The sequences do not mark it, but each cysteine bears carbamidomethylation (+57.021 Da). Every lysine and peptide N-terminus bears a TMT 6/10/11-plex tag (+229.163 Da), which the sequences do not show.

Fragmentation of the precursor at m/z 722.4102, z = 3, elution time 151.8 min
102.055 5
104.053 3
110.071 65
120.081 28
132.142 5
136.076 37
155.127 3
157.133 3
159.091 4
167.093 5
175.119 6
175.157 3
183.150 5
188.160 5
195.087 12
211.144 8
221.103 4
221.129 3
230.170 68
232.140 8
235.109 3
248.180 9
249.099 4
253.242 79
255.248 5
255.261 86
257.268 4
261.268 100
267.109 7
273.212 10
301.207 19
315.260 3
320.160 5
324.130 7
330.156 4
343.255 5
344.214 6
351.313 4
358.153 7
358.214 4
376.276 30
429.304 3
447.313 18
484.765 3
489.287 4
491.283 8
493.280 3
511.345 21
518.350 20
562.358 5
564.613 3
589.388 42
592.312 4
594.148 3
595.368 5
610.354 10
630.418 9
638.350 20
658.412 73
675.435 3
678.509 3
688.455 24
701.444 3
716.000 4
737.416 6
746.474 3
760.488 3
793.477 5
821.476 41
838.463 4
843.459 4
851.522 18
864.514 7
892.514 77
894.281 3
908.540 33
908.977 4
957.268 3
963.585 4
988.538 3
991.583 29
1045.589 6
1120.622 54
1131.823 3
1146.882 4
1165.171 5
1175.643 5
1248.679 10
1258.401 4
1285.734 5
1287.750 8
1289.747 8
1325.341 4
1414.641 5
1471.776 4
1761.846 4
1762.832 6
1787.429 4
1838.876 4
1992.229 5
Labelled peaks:
376.28	y1 +K
447.31	y2 +A
518.35	y3 +A
589.39	y4 +A
688.46	y5 +V
851.52	y6 +Y
908.54	y7 +G
301.21	b1 +A
511.35	b3 +PL
658.41	b4 +F
821.48	b5 +Y
892.51	b6 +A
991.58	b7 +V
1120.62	b8 +E
429.30	y2-H2O
273.21	a1
630.42	a4
793.48	a5
864.51	a6
963.59	a7
167.09	HG-CO internal
183.15	PL-CO internal
195.09	HG internal
211.14	PL internal
235.11	YA internal
249.10	EH-H2O internal
267.11	EH internal
320.16	GYV internal
324.13	EHG internal
358.15	HGY internal
358.21	PLF internal
592.31	PLFYA internal
102.06	E immonium
110.07	H immonium
120.08	F immonium
136.08	Y immonium
230.17	tag ion
Top candidate: APLFYAVEHGYVAAAK (0.99)
PTMs: only the fixed ones
Chemical formula: C98[13C]8H159N21[15N]2O25
Calculated monoisotopic mass: 2164.2087 Da
Precursor error: +0.1 ppm
Matched intensity: 59%
Backbone bonds with an ion: 14 of 15
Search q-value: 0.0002
Taxon: Mytilus galloprovincialis
Neutral mass: 2164.209 Da
Order taken from the database: P2-L3

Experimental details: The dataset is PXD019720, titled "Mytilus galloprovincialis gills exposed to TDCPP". Organism(s): Mytilus galloprovincialis. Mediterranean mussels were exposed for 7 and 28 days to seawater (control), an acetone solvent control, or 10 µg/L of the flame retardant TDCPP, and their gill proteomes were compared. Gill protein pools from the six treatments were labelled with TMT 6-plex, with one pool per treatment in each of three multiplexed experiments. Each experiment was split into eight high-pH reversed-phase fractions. Sample details: run type: fraction series; material: gills; mixed conditions: control, solvent control (acetone) and TDCPP 10 µg/L at 7 and 28 days; extract: high pH reversed-phase peptide fraction; fraction: fraction 7. Protease used: trypsin. Mass spectrometer used: LTQ Orbitrap Elite.